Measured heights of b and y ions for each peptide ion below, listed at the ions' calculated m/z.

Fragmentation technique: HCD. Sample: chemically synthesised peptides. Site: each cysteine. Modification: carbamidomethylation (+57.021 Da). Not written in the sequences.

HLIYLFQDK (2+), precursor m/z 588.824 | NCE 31
1. 1039.5823[3501] "y8"
2. 926.4982[9448] "y7"
3. 813.4141[4617] "y6"
4. 787.4501[922] "b6"
5. 650.3508[2174] "y5"
6. 640.3817[1658] "b5"
7. 537.2667[2998] "y4"
8. 527.2977[2080] "b4"
9. 390.1983[1971] "y3"
10. 364.2343[2424] "b3"
11. 262.1397[2262] "y2"
12. 251.1503[10000] "b2"
13. 147.1128[4658] "y1"

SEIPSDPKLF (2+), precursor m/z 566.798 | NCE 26
1. 967.5095[167] "b9"
2. 916.5139[682] "y8"
3. 803.4298[10000] "y7"
4. 706.3770[402] "y6"
5. 629.2777[86] "b6"
6. 619.3450[121] "y5"
7. 504.3181[1514] "y4"
8. 458.7606[1681] "y8²⁺"
9. 402.2185[3674] "y7²⁺"
10. 330.1660[1853] "b3"
11. 279.1703[168] "y2"
12. 217.0819[5542] "b2"
13. 166.0863[547] "y1"

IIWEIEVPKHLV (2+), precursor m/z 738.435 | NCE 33
1. 1249.6940[3801] "y10"
2. 1063.6146[3069] "y9"
3. 934.5720[3794] "y8"
4. 821.4880[2607] "y7"
5. 692.4454[2502] "y6"
6. 593.3770[10000] "y5"
7. 542.2973[3064] "b4"
8. 413.2547[1506] "b3"
9. 368.2292[5078] "y3"
10. 231.1703[840] "y2"
11. 227.1754[2988] "b2"

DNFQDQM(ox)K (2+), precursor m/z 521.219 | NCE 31
1. 812.3607[4814] "y6"
2. 665.2923[3743] "y5"
3. 537.2337[7622] "y4"
4. 422.2068[818] "y3"
5. 406.6840[2136] "y6²⁺"
6. 377.1456[2308] "b3"
7. 294.1482[2418] "y2"
8. 230.0771[10000] "b2"
9. 147.1128[1729] "y1"